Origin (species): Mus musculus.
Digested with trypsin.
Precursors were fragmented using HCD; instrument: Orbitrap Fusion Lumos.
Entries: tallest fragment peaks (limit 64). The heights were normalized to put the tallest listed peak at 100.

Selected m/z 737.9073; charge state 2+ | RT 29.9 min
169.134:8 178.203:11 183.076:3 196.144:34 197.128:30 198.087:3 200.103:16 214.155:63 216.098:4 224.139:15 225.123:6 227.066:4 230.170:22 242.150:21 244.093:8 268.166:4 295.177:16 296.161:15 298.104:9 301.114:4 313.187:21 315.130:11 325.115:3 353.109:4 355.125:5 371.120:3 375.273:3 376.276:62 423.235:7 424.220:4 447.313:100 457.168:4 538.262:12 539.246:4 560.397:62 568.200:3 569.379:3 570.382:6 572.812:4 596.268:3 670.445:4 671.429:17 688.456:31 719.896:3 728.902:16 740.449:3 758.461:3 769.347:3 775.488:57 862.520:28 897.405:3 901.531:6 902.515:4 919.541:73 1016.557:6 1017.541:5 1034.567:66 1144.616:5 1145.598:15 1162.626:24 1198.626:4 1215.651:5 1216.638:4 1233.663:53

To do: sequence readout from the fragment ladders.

The precursor appears at m/z 737.9073 with charge 2+; its neutral mass is 1473.800 Da.

y ladder from the C-terminus, baseline water + proton = 19.018:
y1 376.276: +357.258 = K(+229.16)
y2 447.313: +71.037 = A
y3 560.397: +113.084 = L/I
y4 688.456: +128.059 = Q
y5 775.488: +87.032 = S
y6 862.520: +87.032 = S
y7 919.541: +57.021 = G
y8 1034.567: +115.026 = D
y9 1162.626: +128.059 = Q
y10 1233.663: +71.037 = A
What remains between the final y ion and the whole peptide (MH+)? 241.14 = maybe L/I + Q; order not shown

Here is the b series, read from the N-terminus and starting from a proton (1.007):
b2 242.150: +241.143 = maybe L/I + Q; order not shown
b3 313.187: +71.037 = A

From these steps alone: <gap 241.143>AQDGSSQLAK(tmt). Leu and Ile weigh the same, so both are written L.

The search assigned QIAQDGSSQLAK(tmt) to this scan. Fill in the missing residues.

QI accounts for the 241.143 gap (calc. 241.143).
Peptide mass: 1473.799 Da (calculated).

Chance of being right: 99%
Interpreted peaks: 198.09 SQ-18 internal, 200.10 AQ internal, 214.16 a2, 216.10 SQ internal, 224.14 b2-18, 225.12 b2-17, 230.17 whole tag, 242.15 b2, 244.09 QD internal, 295.18 b3-18, 296.16 b3-17, 301.11 QDG internal, 313.19 b3, 315.13 AQD internal, 376.28 y1, 423.24 b4-18, 424.22 b4-17, 447.31 y2, 538.26 b5-18, 539.25 b5-17, 560.40 y3, 572.81 y9-18^2+, 596.27 b6-17, 670.45 y4-18, 671.43 y4-17, 688.46 y4, 728.90 precursor-18^2+, 758.46 y5-17, 769.35 b8-18, 775.49 y5, 862.52 y6, 897.41 b9-18, 901.53 y7-18, 902.52 y7-17, 919.54 y7, 1016.56 y8-18, 1017.54 y8-17, 1034.57 y8, 1144.62 y9-18, 1145.60 y9-17, 1162.63 y9, 1215.65 y10-18, 1216.64 y10-17, 1233.66 y10